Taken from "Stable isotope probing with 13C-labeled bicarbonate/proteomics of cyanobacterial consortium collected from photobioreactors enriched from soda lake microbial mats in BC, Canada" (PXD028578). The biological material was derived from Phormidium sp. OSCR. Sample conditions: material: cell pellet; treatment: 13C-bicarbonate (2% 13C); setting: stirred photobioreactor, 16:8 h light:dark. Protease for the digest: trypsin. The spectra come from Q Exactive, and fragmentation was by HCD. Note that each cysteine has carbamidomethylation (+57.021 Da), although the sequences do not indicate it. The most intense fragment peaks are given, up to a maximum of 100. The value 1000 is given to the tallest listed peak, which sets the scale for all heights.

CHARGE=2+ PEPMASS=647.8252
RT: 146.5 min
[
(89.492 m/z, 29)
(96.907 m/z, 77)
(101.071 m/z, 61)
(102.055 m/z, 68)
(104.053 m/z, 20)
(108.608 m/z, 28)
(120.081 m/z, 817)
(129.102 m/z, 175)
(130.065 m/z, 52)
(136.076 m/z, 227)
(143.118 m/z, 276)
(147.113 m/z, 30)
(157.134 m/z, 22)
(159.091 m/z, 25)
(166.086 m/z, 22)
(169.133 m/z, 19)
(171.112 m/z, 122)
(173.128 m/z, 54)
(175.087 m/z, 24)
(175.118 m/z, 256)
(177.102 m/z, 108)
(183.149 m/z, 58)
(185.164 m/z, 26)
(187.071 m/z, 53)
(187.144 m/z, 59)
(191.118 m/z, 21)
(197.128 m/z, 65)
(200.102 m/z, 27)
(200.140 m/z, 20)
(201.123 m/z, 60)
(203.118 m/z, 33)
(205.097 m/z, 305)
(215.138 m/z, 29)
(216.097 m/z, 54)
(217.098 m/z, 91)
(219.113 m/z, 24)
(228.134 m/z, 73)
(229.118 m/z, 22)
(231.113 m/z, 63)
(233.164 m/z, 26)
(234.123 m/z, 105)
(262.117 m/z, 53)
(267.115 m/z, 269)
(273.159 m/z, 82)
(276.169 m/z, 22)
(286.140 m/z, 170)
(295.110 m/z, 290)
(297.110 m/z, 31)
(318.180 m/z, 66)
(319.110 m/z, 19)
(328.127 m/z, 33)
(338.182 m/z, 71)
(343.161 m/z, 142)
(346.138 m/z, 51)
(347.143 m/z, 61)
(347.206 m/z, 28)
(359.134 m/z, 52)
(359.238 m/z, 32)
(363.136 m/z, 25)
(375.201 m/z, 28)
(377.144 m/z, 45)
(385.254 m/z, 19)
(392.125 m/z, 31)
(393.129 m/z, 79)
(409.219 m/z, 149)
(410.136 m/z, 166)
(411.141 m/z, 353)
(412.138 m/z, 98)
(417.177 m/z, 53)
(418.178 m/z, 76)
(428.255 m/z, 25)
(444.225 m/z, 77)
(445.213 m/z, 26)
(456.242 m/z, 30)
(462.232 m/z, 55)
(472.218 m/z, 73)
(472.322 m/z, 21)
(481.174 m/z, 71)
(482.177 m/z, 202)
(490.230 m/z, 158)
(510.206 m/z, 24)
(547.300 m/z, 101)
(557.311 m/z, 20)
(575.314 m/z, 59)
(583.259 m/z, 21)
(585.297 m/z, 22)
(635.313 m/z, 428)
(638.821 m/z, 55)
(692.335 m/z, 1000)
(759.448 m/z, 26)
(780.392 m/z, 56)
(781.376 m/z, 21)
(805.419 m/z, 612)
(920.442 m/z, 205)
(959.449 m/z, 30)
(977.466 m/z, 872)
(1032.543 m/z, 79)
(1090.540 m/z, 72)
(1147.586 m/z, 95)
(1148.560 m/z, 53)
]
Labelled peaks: 175.118 is y1; 338.182 is y2; 409.219 is y3; 635.313 is y5; 692.335 is y6; 805.419 is y7; 920.442 is y8; 977.466 is y9; 205.097 is b2; 318.180 is b3; 375.201 is b4; 490.230 is b5; 959.449 is y9-18; 472.218 is b5-18; 585.297 is b6-18; 177.102 is a2; 347.206 is a4; 462.232 is a5; 638.821 is prec-18(2+); 143.118 is internal GI-28; 171.112 is internal GI; 201.123 is internal DL-28; 228.134 is internal GIG; 229.118 is internal DL; 286.140 is internal IGD; 343.161 is internal GIGD; 102.055 is immonium E; 120.081 is immonium F; 136.076 is immonium Y
Candidates:
1. FGIGDLGPEAYR [confident, 99%]
Mods: none | Calculated mass: 1293.6354 Da | Mass error: +0.4 ppm | Explained intensity: 60% | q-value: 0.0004 | From protein: 4-alpha-glucanotransferase (NIES30_16230, A0A1U7J368) | Position in protein: 20-31 | Precursor neutral mass: 1293.636 Da | Order not fixed by the main ion series: F1-G2, P8-E9